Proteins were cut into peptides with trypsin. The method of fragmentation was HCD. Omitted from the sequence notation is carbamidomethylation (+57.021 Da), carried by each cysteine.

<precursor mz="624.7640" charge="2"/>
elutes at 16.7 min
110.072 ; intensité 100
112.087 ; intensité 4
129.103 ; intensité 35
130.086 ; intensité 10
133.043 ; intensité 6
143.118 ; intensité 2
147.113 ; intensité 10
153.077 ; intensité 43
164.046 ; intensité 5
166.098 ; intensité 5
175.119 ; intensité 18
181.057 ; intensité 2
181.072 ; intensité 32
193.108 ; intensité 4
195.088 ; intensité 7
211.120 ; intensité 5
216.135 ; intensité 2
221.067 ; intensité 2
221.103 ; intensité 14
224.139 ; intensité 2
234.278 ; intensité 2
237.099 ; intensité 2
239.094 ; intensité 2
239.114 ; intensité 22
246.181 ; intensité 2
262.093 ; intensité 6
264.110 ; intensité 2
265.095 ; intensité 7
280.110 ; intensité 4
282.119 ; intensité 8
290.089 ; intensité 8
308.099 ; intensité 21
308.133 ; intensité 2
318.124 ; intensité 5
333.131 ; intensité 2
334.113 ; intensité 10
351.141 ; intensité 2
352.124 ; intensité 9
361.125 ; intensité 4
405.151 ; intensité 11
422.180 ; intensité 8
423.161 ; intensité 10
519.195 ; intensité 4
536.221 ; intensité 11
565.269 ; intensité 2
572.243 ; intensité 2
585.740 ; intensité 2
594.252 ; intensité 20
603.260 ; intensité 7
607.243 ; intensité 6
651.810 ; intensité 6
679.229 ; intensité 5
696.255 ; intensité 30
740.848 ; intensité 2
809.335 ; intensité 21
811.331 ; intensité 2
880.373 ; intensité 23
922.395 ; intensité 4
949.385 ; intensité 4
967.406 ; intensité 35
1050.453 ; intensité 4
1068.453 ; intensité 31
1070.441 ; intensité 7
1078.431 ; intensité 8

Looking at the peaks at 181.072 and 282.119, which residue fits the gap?
Taking the difference yields 101.047, in agreement with threonine (T), residue mass 101.048.

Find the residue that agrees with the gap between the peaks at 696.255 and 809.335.
Gap 113.080: leucine or isoleucine (L/I), residue mass 113.084.

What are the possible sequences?
(carb)-HTSALCNSCR
P(correct): 99%
Lower-ranked matches: nothing close

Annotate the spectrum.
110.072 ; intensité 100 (imm. H)
112.087 ; intensité 4 (imm. R-NH3)
129.103 ; intensité 35 (unknown)
130.086 ; intensité 10 (unknown)
133.043 ; intensité 6 (imm. C(cam))
143.118 ; intensité 2 (unknown)
147.113 ; intensité 10 (unknown)
153.077 ; intensité 43 (a1)
164.046 ; intensité 5 (unknown)
166.098 ; intensité 5 (unknown)
175.119 ; intensité 18 (y1)
181.057 ; intensité 2 (unknown)
181.072 ; intensité 32 (b1)
193.108 ; intensité 4 (unknown)
195.088 ; intensité 7 (unknown)
211.120 ; intensité 5 (unknown)
216.135 ; intensité 2 (unknown)
221.067 ; intensité 2 (unknown)
221.103 ; intensité 14 (unknown)
224.139 ; intensité 2 (unknown)
234.278 ; intensité 2 (unknown)
237.099 ; intensité 2 (unknown)
239.094 ; intensité 2 (unknown)
239.114 ; intensité 22 (unknown)
246.181 ; intensité 2 (unknown)
262.093 ; intensité 6 (unknown)
264.110 ; intensité 2 (b2-H2O)
265.095 ; intensité 7 (unknown)
280.110 ; intensité 4 (unknown)
282.119 ; intensité 8 (b2)
290.089 ; intensité 8 (unknown)
308.099 ; intensité 21 (unknown)
308.133 ; intensité 2 (unknown)
318.124 ; intensité 5 (y2-NH3)
333.131 ; intensité 2 (unknown)
334.113 ; intensité 10 (unknown)
351.141 ; intensité 2 (b3-H2O)
352.124 ; intensité 9 (unknown)
361.125 ; intensité 4 (unknown)
405.151 ; intensité 11 (y3-NH3)
422.180 ; intensité 8 (y3)
423.161 ; intensité 10 (unknown)
519.195 ; intensité 4 (y4-NH3)
536.221 ; intensité 11 (y4)
565.269 ; intensité 2 (unknown)
572.243 ; intensité 2 (unknown)
585.740 ; intensité 2 (unknown)
594.252 ; intensité 20 (unknown)
603.260 ; intensité 7 (unknown)
607.243 ; intensité 6 (unknown)
651.810 ; intensité 6 (unknown)
679.229 ; intensité 5 (y5-NH3)
696.255 ; intensité 30 (y5)
740.848 ; intensité 2 (unknown)
809.335 ; intensité 21 (y6)
811.331 ; intensité 2 (unknown)
880.373 ; intensité 23 (y7)
922.395 ; intensité 4 (unknown)
949.385 ; intensité 4 (unknown)
967.406 ; intensité 35 (y8)
1050.453 ; intensité 4 (y9-H2O)
1068.453 ; intensité 31 (y9)
1070.441 ; intensité 7 (unknown)
1078.431 ; intensité 8 (unknown)

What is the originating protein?
Talin-1 (TLN1, Q9Y490), residues 1501 to 1510.

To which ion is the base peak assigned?
Assignment for m/z 110.072: imm. H, i.e. the immonium ion of histidine.

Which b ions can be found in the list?
b1 and b2.